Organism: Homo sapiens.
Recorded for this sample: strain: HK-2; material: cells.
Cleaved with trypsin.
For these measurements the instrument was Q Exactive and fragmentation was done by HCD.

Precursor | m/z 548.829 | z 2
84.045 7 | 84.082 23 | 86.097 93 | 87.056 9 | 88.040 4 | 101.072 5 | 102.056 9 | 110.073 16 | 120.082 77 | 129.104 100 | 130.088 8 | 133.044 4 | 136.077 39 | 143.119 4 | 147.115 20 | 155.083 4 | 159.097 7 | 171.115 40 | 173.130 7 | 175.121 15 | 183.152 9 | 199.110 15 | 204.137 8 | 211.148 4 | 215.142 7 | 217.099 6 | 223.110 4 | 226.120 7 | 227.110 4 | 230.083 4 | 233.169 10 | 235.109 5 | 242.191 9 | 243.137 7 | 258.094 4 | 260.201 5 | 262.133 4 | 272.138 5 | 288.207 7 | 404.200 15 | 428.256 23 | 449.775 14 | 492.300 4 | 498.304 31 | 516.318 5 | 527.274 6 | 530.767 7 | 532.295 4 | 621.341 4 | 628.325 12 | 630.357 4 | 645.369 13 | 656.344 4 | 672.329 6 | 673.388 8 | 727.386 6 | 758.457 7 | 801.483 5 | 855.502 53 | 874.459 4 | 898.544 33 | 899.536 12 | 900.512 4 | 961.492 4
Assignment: TPPQVNSILK (0.99)
PTMs: none | Monoisotopic mass: 1095.6288 Da | Bonds covered: 5 of 9 | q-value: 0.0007 | Source protein: [Pyruvate dehydrogenase [acetyl-transferring]]-phosphatase 1, mitochondrial (PDP1, Q9P0J1) | Location: 81-90 | Species: Homo sapiens | Precursor neutral mass: 1095.643 Da | Residues the ladder does not order: Q4-I8
Peak annotations:
84.045 7 = imm. Q-NH3 | 84.082 23 = imm. K-NH3 | 86.097 93 = imm. L/I | 87.056 9 = imm. N | 88.040 4 = ? | 101.072 5 = imm. Q | 102.056 9 = ? | 110.073 16 = ? | 120.082 77 = ? | 129.104 100 = y1-H2O | 130.088 8 = y1-NH3 | 133.044 4 = ? | 136.077 39 = ? | 143.119 4 = ? | 147.115 20 = y1 | 155.083 4 = ? | 159.097 7 = ? | 171.115 40 = a2 | 173.130 7 = ? | 175.121 15 = ? | 183.152 9 = ? | 199.110 15 = b2 | 204.137 8 = ? | 211.148 4 = ? | 215.142 7 = ? | 217.099 6 = ? | 223.110 4 = ? | 226.120 7 = ? | 227.110 4 = ? | 230.083 4 = ? | 233.169 10 = ? | 235.109 5 = ? | 242.191 9 = y2-H2O | 243.137 7 = ? | 258.094 4 = ? | 260.201 5 = y2 | 262.133 4 = ? | 272.138 5 = ? | 288.207 7 = ? | 404.200 15 = ? | 428.256 23 = int NSIL | 449.775 14 = y8 2+ | 492.300 4 = ? | 498.304 31 = y9 2+ | 516.318 5 = ? | 527.274 6 = ? | 530.767 7 = ? | 532.295 4 = ? | 621.341 4 = ? | 628.325 12 = ? | 630.357 4 = ? | 645.369 13 = ? | 656.344 4 = ? | 672.329 6 = ? | 673.388 8 = ? | 727.386 6 = ? | 758.457 7 = ? | 801.483 5 = y7 | 855.502 53 = ? | 874.459 4 = ? | 898.544 33 = y8 | 899.536 12 = ? | 900.512 4 = ? | 961.492 4 = ?